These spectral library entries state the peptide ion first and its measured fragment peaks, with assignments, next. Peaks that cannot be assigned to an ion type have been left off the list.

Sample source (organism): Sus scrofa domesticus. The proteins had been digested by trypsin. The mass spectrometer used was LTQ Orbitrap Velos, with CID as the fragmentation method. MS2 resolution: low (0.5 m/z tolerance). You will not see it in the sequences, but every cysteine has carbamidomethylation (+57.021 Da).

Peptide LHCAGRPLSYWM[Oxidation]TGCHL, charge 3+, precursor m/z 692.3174
223.2;7 [a2]
251.2;45 [b2]
269.2;4 [y2]
411.4;8 [b3]
587.3;6 [y5]
654.9;33 [y16 3+]
744.9;5 [b12 2+]
833.2;24 [y14 2+]
904.2;17 [b15 2+ or y15-H2O 2+]
913.1;100 [y15 2+]
1083.6;3 [y8]
Confidence in the match: 0.85
Other contenders: LHCAGRPLSYW[Oxidation]MTGCHL (0.10)